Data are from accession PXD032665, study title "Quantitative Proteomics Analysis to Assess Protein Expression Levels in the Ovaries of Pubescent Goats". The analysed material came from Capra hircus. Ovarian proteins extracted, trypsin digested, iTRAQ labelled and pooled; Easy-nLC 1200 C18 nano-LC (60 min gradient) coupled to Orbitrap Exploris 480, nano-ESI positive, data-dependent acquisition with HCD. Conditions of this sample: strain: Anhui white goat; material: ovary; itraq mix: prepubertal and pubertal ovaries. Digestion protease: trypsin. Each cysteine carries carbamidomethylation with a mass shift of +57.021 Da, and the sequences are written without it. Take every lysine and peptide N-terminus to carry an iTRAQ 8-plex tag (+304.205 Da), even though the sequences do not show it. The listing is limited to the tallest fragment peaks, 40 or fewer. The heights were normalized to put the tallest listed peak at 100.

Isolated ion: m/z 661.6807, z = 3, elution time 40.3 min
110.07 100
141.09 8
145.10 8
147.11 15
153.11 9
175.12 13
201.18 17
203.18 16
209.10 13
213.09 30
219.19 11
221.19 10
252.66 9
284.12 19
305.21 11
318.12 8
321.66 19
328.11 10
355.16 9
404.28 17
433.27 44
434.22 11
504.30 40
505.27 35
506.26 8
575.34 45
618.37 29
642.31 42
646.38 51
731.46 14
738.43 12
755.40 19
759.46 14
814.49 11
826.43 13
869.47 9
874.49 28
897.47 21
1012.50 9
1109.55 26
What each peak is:
175.12 y1 +R
642.31 y5
321.66 y5++
755.40 y6 +L
826.43 y7 +A
897.47 y8 +A
1012.50 y9 +D
1109.55 y10 +P
433.27 b1 +Q
504.30 b2 +A
575.34 b3 +A
646.38 b4 +A
759.46 b5 +I
874.49 b6 +D
318.12 y2-NH3
209.10 internal HA
213.09 internal DP
284.12 internal PDA
328.11 internal DPD
355.16 internal PDAA
110.07 immonium H
Best hit: QAAAIDPDAALHAVCR
Match probability: 0.99
Runners-up: none
Precursor mass error: -5.4 ppm; Intensity explained: 69%; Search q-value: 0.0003
Looks chimeric with: VVDLM[Oxidation]VHMASKE (3+), giving b3 618.37, b4 731.46, y4 738.43, y5 869.47